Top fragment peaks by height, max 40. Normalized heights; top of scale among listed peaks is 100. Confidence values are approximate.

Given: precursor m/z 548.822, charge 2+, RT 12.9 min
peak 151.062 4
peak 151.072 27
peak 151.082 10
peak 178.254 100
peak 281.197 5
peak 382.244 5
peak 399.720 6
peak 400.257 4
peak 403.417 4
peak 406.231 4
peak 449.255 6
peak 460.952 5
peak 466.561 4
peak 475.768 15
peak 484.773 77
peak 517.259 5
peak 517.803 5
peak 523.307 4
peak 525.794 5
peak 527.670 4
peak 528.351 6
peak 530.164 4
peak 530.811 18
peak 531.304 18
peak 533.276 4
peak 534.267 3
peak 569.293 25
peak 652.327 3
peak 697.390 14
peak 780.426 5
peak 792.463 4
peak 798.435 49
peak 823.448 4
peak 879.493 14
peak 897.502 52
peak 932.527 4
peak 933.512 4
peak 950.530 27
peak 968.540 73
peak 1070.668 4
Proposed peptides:
1. KAVTKYTSAK (confident)
Calculated monoisotopic mass: 1095.6288 Da
Matched intensity: 63%
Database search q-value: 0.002
Precursor neutral mass: 1095.629 Da
Fragment matches: 281.197 [b3-18], 382.244 [b4-18], 399.720 [y7^2], 400.257 [b4], 406.231 [y4], 449.255 [y8^2], 475.768 [b9^2], 484.773 [y9^2], 528.351 [b5], 569.293 [y5], 697.390 [y6], 780.426 [y7-18], 792.463 [b7], 798.435 [y7], 879.493 [b8], 897.502 [y8], 932.527 [b9-18], 933.512 [b9-17], 950.530 [b9], 968.540 [y9]

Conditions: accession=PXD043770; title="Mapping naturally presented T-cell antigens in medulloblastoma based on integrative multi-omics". Origin (species): Homo sapiens. The sample: material: brain tumor tissue; clinical group: medulloblastoma; extract: HLA class I immunoprecipitation (W6/32). Prep note: protease digestion skipped. Data were collected with CID fragmentation on Orbitrap Fusion Lumos.